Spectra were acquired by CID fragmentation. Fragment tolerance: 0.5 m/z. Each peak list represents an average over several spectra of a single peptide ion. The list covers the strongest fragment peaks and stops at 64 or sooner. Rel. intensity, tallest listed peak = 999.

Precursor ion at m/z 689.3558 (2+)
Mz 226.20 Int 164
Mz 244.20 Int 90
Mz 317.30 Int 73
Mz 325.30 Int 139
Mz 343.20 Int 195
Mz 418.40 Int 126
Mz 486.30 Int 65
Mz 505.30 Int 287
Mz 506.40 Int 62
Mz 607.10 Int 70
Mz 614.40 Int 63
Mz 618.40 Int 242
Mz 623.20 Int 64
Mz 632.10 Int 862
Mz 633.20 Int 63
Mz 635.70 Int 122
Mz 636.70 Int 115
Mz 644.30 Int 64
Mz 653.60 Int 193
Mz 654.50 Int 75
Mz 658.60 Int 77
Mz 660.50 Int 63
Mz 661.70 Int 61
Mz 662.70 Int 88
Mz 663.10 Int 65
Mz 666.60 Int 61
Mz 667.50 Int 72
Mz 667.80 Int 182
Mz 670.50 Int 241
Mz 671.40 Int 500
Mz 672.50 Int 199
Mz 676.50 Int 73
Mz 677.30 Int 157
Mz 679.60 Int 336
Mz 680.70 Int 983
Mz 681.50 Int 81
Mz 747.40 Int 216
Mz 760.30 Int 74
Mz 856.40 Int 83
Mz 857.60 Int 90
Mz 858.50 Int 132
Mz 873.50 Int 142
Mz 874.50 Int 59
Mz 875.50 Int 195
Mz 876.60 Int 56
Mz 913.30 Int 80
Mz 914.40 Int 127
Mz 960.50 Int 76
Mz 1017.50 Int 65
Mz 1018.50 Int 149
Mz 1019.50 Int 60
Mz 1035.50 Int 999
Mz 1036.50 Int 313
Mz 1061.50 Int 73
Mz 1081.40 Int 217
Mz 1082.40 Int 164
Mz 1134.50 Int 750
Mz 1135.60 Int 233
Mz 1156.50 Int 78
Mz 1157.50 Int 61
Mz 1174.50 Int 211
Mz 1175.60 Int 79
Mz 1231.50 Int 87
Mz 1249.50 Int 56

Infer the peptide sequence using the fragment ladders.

The 2+ precursor ion, m/z 689.3558, has neutral mass 1376.697 Da.

Here is the y series, read from the C-terminus and starting from water plus a proton (19.018):
y 317.30: +298.28 = a gap, not read here
y 418.40: +101.10 = T
y 505.30: +86.90 = S
y 618.40: +113.10 = L/I
y 747.40: +129.00 = E
y 875.50: +128.10 = K/Q
y 1035.50: +160.00 = a gap (could be C + G, in either order)
y 1134.50: +99.00 = V
MH+ minus the last y ion: 243.20 = a gap (could be D + K/Q, or E + N, or G + W, or R + S, in either order)

b series, read from the N-terminus, starting from a proton (1.007):
b2 244.20: +243.19 = a gap (could be D + K/Q, or E + N, or G + W, or R + S, in either order)
b3 343.20: +99.00 = V
b 760.30: +417.10 = a gap, not read here
b 873.50: +113.20 = L/I
b 960.50: +87.00 = S
b 1061.50: +101.00 = T
b 1174.50: +113.00 = L/I
b 1231.50: +57.00 = G
From the last b ion up to MH+ less water: 128.19 = K/Q

Sequence with mass gaps: [243.19]V[160.00](K/Q)ELSTLG(K/Q). Mass does not tell L from I, so L stands for either.

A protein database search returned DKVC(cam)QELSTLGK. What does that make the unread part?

DK weighs 243.122, for the gap of 243.19.
C(cam) weighs 160.031, for the gap of 160.00.
Calculated mass 1376.697 Da; observed 1376.697 Da.

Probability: 99%
Annotation:
1035.50,y9
680.70,prec-18^2
632.10,y11^2
1134.50,y10
1036.50,y9+i
505.30,y5
618.40,y6
1135.60,y10+i
747.40,y7
1174.50,b10
343.20,b3
875.50,y8
226.20,b2-18
1018.50,y9-17
873.50,b7
325.30,b3-18
858.50,y8-17
418.40,y4
244.20,b2
1231.50,b11
856.40,b7-17
1175.60,b10+i
1156.50,b10-18
960.50,b8
760.30,b6
1061.50,b9
317.30,y3
486.30,b4-17
1017.50,y9-18
614.40,b5-17
506.40,y5+i
1019.50,y9-17+i
874.50,b7+i
876.60,y8+i